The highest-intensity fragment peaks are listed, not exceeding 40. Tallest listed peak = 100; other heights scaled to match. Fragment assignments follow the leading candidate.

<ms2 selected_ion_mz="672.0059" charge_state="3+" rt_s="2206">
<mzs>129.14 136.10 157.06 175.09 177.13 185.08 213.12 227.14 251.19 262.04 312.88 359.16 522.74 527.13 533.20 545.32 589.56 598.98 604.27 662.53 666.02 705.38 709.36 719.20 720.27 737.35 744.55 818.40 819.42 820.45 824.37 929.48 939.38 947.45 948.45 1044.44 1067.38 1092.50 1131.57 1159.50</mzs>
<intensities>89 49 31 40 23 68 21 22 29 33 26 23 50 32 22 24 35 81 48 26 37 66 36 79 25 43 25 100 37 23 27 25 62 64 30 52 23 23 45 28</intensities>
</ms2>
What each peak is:
y1-H2O+	157.06
y1+	175.09
b6++	312.88
b3+	359.16
b5+	527.13
y4+	533.20
b11++	598.98
y5+	604.27
precursor-H2O+++	666.02
y6+	719.20
y6+ isotope	720.27
b7+	737.35
y13++	744.55
y7+	818.40
y7+ isotope	819.42
b8+	824.37
y8-H2O+	929.48
b9+	939.38
y8+	947.45
y8+ isotope	948.45
b10+	1067.38
Possible sequences: {"SDRPAPISDKEVDAIMNR": "confident"}
Mods: none; Calculated mass: 2012.9949 Da; Mass error: +0.5 ppm; Bonds covered: 12 of 17; Precursor neutral mass: 2012.996 Da

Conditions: Proteolytic enzyme: trypsin. Spectra from Orbitrap Fusion, fragmentation method HCD. Expect fragment mass errors of up to 0.5 m/z.